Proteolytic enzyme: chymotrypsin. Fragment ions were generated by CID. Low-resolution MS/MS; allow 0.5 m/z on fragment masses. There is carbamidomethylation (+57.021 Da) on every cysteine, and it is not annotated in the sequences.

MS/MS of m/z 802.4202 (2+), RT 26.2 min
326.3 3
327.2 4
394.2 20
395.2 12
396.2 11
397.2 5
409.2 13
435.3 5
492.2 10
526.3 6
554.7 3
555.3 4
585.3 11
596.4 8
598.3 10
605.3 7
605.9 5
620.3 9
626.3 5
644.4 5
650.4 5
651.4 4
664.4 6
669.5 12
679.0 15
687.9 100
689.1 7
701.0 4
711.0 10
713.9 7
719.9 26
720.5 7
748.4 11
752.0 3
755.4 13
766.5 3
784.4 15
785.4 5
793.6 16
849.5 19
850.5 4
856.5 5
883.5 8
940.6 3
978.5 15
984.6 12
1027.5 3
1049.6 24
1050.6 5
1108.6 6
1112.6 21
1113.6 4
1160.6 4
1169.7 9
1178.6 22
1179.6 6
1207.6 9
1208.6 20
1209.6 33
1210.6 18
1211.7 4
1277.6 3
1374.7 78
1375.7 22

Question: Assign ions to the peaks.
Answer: b3 327.2; b4-NH3 409.2; y4 435.3; y5 492.2; b5 555.3; a6 598.3; y7 620.3; b6 626.3; b14++ 669.5; y14-H2O++ 679.0; y14++ 687.9; b15++ 719.9; y8 748.4; y15++ 752.0; b7 755.4; prec-H2O++ 793.6; y9 849.5; y9 M+1 850.5; b8 856.5; y10 978.5; b9 984.6; y11 1049.6; y11 M+1 1050.6; b11 1112.6; b11 M+1 1113.6; y12-H2O 1160.6; b12 1169.7; y12 1178.6; y12 M+1 1179.6; y13 1277.6; y14 1374.7; y14 M+1 1375.7

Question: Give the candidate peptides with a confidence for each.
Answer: TKPVEAETKGAGPATF
Confidence in the match: confident

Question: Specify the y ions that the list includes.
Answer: y4, y5, y7, y8, y9, y10, y11, y12, y13, y14 and y15.

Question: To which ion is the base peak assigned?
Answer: The identity of the m/z 687.9 peak is y14++: the last 14 residues (PVEAETKGAGPATF), charge 2+.

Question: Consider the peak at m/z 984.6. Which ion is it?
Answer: m/z 984.6, ion b9, the first 9 residues (TKPVEAETK), charge 1+.